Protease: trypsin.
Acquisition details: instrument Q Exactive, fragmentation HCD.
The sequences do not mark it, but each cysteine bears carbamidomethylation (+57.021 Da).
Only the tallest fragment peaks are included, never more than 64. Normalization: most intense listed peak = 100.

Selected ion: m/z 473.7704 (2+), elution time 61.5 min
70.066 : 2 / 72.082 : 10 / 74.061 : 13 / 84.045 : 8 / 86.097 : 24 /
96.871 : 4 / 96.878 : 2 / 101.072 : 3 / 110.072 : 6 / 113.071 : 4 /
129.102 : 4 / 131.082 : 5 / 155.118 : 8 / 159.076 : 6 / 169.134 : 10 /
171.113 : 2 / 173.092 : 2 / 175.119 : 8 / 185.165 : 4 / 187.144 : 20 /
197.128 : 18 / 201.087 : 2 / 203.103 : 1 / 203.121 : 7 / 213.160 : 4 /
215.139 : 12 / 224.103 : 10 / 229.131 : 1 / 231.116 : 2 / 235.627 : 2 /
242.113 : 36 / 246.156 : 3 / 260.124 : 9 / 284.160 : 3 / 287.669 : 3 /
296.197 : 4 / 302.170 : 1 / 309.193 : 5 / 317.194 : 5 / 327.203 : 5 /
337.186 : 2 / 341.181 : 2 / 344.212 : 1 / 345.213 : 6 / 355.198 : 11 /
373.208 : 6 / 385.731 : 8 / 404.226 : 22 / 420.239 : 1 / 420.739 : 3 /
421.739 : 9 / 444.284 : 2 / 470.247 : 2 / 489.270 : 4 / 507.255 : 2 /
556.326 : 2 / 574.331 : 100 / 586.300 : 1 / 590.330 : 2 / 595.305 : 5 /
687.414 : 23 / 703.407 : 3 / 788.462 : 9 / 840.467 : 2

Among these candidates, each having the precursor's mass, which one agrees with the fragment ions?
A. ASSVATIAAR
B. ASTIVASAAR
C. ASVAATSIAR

Answer B: ASTIVASAAR. Matching b and y ions: 5 for A, 12 for B and 4 for C.

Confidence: secure
Marked peaks: immonium V (72.082), immonium T (74.061), immonium L/I (86.097), a2 (131.082), b2 (159.076), int. VA (171.113), y1 (175.119), int. IV-CO (185.165), int. TI-CO (187.144), int. TI-H2O (197.128), int. IV (213.160), int. TI (215.139), y2-NH3 (229.131), b3-H2O (242.113), y2 (246.156), b3 (260.124), int. STI-H2O (284.160), y6^2 (287.669), int. STI (302.170), y3 (317.194), y7^2 (344.212), a4 (345.213), b4-H2O (355.198), b4 (373.208), y8-H2O^2 (385.731), y4 (404.226), y6-H2O (556.326), y6 (574.331), y7 (687.414), y8 (788.462)